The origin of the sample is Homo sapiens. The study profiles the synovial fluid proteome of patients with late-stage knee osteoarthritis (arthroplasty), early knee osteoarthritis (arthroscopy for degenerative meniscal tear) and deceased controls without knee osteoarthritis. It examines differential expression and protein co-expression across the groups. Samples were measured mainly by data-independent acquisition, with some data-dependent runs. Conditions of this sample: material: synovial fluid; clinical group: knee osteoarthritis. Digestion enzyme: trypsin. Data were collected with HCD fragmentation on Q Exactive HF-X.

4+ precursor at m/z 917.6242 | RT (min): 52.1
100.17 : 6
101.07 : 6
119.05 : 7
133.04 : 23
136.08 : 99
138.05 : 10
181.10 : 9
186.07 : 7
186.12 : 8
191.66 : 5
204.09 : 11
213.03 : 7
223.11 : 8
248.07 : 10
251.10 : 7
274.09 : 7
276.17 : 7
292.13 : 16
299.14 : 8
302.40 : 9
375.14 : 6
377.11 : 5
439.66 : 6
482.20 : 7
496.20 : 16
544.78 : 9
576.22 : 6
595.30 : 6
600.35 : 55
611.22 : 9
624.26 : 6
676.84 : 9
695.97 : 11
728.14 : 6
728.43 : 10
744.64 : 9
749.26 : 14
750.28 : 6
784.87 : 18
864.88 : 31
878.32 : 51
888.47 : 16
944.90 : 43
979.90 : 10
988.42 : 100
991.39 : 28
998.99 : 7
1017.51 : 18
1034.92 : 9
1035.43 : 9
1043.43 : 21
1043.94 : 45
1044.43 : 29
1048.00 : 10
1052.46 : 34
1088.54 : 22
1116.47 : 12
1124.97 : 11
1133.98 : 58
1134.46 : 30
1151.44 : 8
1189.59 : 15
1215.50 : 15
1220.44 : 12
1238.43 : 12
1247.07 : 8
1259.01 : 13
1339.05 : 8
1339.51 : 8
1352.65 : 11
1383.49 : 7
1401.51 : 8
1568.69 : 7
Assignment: K[+57.0215]C[+57.0215]QC[+57.0215]DELC[+57.0215]SYYQSC[+57.0215]C[+57.0215]TDYTAEC[+57.0215]KPQVTR - probable
PTMs: carbamidomethylation on K1, carbamidomethylation on C2, carbamidomethylation on C4, carbamidomethylation on C8, carbamidomethylation on C14, carbamidomethylation on C15 and carbamidomethylation on C22
Chemical formula: C147H227N43O55S6
Calculated mass: 3666.4612 Da
Precursor error: +1.8 ppm
Organism: Homo sapiens
Precursor neutral mass: 3666.468 Da
Fragment matches:
988.42: y16 2+
136.08: immonium Y
1133.98: y18 2+
600.35: y5
878.32: b6
1043.94: y17-NH3 2+
944.90: y15 2+
1052.46: y17 2+
864.88: y14 2+
991.39: b7
133.04: immonium C(cam)
1088.54: y9
1043.43: y17-H2O 2+
1017.51: y8
784.87: y13 2+
496.20: b7 2+
292.13: YQ internal
888.47: y7
1215.50: y19 2+
1189.59: y10
749.26: b5
1259.01: y20 2+
1220.44: b9-H2O
1352.65: y11
1124.97: y18-H2O 2+
728.43: y6
248.07: C[+57.0215]S internal
979.90: y16-NH3 2+
544.78: y9 2+
611.22: b9-NH3 2+
676.84: y11 2+
223.11: SY-CO internal
1401.51: b10
1339.05: y21 2+
1151.44: b8
1383.49: b10-H2O
251.10: SY internal
276.17: y2
439.66: b6 2+
576.22: b8 2+
101.07: immonium Q
595.30: y10 2+
375.14: b5 2+
377.11: C[+57.0215]TD internal